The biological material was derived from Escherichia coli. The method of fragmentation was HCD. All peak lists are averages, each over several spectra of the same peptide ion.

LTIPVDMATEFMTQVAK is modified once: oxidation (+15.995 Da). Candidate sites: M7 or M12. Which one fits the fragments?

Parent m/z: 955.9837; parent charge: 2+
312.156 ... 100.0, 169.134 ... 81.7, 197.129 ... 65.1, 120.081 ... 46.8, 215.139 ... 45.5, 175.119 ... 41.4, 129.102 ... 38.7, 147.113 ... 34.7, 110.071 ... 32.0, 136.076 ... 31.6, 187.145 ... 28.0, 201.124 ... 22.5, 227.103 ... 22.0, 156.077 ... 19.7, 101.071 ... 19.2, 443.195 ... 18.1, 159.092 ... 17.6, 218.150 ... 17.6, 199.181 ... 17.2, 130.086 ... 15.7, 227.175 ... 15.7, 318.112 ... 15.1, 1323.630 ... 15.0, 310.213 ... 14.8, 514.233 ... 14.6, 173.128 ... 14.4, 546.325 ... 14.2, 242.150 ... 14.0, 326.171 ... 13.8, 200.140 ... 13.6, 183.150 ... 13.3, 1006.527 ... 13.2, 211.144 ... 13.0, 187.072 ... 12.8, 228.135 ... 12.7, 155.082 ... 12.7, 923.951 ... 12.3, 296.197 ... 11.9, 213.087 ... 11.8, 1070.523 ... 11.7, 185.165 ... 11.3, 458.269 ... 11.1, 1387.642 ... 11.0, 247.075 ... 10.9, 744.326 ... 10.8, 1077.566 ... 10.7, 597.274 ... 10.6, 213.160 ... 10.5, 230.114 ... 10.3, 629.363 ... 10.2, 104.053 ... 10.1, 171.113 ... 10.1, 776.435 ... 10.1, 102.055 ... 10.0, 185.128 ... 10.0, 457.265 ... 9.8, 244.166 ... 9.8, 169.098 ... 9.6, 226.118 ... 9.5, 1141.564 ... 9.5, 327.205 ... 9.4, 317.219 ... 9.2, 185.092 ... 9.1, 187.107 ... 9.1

The site that agrees with y9 at 1070.523 and y10 at 1141.564 is M12 and not M7. The modification is placed on M12, which gives LTIPVDMATEFM(ox)TQVAK.

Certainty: firm
Fragment ions: 147.113 (y1), 218.150 (y2), 317.219 (y3), 546.325 (y5), 1070.523 (y9), 1141.564 (y10), 215.139 (b2), 129.102 (y1-H2O), 130.086 (y1-NH3), 200.140 (y2-H2O), 201.124 (y2-NH3), 629.363 (y6-CH4SO), 776.435 (y7-CH4SO), 1006.527 (y9-CH4SO), 1077.566 (y10-CH4SO), 1323.630 (y12-CH4SO), 197.129 (b2-H2O), 310.213 (b3-H2O), 187.145 (a2), 312.156 (int(PVD)), 318.112 (int(DMA)), 443.195 (int(PVDM)), 514.233 (int(PVDMA)), 101.071 (imm Q), 102.055 (imm E), 104.053 (imm M), 120.081 (imm F)